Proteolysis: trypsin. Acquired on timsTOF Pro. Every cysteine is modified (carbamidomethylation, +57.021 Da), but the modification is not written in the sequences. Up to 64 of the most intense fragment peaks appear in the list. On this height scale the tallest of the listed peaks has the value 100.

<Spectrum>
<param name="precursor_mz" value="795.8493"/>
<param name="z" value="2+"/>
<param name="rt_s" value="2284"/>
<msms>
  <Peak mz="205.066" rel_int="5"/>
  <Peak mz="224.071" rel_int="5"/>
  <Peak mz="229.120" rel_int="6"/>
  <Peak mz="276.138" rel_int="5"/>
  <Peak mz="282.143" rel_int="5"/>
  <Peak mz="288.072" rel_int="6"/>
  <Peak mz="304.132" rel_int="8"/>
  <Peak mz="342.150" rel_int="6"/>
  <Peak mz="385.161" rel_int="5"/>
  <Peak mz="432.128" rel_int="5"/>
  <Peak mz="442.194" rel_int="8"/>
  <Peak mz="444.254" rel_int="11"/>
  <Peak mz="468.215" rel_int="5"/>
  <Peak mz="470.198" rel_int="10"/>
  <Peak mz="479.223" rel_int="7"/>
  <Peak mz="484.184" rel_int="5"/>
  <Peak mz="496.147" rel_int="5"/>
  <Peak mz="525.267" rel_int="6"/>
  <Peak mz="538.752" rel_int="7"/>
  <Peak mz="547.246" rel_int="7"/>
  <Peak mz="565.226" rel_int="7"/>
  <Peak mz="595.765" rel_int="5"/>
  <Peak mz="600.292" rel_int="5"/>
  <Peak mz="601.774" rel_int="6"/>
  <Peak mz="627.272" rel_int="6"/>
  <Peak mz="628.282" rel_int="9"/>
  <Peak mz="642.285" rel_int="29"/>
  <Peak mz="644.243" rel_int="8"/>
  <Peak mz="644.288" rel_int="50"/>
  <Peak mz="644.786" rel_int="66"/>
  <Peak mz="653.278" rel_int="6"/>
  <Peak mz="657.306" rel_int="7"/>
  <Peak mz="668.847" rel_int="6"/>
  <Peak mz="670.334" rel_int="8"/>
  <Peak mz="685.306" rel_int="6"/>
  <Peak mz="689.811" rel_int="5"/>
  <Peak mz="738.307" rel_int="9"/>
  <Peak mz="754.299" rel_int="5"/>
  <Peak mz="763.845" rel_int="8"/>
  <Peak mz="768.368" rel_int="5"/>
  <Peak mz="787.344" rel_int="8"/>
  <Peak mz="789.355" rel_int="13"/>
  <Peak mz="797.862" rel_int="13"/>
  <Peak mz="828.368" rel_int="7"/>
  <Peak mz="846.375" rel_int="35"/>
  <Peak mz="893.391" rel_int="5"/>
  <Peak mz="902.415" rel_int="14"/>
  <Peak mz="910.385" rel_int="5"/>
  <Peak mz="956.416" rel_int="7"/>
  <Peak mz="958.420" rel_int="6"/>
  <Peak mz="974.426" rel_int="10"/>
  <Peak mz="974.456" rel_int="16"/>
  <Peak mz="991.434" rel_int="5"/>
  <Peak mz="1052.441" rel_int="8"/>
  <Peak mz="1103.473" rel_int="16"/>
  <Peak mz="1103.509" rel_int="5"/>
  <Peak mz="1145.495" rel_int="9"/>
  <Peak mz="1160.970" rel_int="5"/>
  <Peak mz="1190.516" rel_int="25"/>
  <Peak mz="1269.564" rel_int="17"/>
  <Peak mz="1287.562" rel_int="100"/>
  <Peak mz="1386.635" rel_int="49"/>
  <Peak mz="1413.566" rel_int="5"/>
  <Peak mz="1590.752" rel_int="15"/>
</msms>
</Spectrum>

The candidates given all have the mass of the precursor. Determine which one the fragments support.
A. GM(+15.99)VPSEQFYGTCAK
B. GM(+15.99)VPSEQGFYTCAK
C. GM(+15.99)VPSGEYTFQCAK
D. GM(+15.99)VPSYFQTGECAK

Selected: B, GM(+15.99)VPSEQGFYTCAK. Ion types: b and y; matched: 11 for A, 13 for B, 8 for C and 8 for D.

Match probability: 99%
Fragment matches:
- y11+, 1287.562
- y11++ isotope, 644.786
- y11++, 644.288
- y12+, 1386.635
- y7+, 846.375
- y5+, 642.285
- y10+, 1190.516
- y11-H2O+, 1269.564
- y9+, 1103.473
- y6+, 789.355
- y8+, 974.426
- b5-H2O+, 470.198
- precursor-NH3++, 787.344
- b3+, 304.132
- int PSEQ, 442.194
- precursor-CH4SO++, 763.845
- y7-H2O+, 828.368
- y4+, 479.223
- y8-H2O+, 956.416
- y12-NH3++, 685.306
- a3+, 276.138
- y10++, 595.765
- b2+, 205.066